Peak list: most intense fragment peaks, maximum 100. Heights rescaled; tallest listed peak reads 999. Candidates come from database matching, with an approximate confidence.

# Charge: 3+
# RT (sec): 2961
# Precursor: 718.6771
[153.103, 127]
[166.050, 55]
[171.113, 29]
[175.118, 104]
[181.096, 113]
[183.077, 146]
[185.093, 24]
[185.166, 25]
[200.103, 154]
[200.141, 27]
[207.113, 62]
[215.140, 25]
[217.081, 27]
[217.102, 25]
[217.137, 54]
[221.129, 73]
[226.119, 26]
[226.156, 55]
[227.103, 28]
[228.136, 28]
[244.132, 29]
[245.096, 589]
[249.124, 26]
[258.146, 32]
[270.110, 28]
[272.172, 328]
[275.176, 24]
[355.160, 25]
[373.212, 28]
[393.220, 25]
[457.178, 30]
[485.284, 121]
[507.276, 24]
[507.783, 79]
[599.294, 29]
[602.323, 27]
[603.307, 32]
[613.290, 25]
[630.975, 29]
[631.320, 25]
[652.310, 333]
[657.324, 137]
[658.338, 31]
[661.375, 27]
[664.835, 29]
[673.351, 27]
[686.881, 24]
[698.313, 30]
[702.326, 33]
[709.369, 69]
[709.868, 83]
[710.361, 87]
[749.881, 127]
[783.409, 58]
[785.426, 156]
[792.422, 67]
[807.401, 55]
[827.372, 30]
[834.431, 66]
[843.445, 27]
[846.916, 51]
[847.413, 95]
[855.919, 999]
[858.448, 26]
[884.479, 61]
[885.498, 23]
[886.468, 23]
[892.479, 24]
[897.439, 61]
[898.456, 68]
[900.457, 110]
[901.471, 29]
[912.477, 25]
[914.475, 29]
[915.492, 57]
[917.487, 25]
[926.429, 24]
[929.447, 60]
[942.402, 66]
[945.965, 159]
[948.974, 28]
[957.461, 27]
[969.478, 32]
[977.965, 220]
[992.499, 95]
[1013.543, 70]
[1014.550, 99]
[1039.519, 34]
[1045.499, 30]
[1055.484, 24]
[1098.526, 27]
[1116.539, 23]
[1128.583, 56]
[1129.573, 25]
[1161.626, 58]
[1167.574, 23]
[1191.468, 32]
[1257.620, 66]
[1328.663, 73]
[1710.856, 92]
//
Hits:
1. AQPM[+15.9949]PDGLAEDIDKGDVNPR (99%)
Error: +1.7 ppm
Cleavages seen: 15 of 19
Protein: Tr-type G domain-containing protein (A0A7M7G7I0)
Position in protein: 592-611
Species: Nasonia vitripennis
Observed mass: 2153.009 Da
Peak annotations: 175.118 = y1 | 272.172 = y2 | 485.284 = y4 | 657.324 = y6 | 785.426 = y7 | 393.220 = y7^2 | 900.457 = y8 | 1013.543 = y9 | 507.276 = y9^2 | 1128.583 = y10 | 1257.620 = y11 | 1328.663 = y12 | 664.835 = y12^2 | 749.881 = y14^2 | 807.401 = y15^2 | 1710.856 = y16 | 855.919 = y16^2 | 929.447 = y17^2 | 977.965 = y18^2 | 652.310 = y18^3 | 200.103 = b2 | 846.916 = y16-H2O^2 | 847.413 = y16-NH3^2 | 897.439 = y17-CH4SO^2 | 945.965 = y18-CH4SO^2 | 183.077 = b2-NH3 | 171.113 = internal-GL | 217.102 = internal-PM[+15.9949]-CO | 226.119 = internal-QP | 244.132 = internal-DK | 245.096 = internal-PM[+15.9949] | 270.110 = internal-PDG | 457.178 = internal-PM[+15.9949]PD

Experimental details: Taxonomy: Nasonia vitripennis. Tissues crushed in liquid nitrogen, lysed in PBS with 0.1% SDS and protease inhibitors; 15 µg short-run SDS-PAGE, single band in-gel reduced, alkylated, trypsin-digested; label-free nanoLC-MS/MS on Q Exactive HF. The enzyme used for digestion was trypsin. Recorded on Q Exactive HF.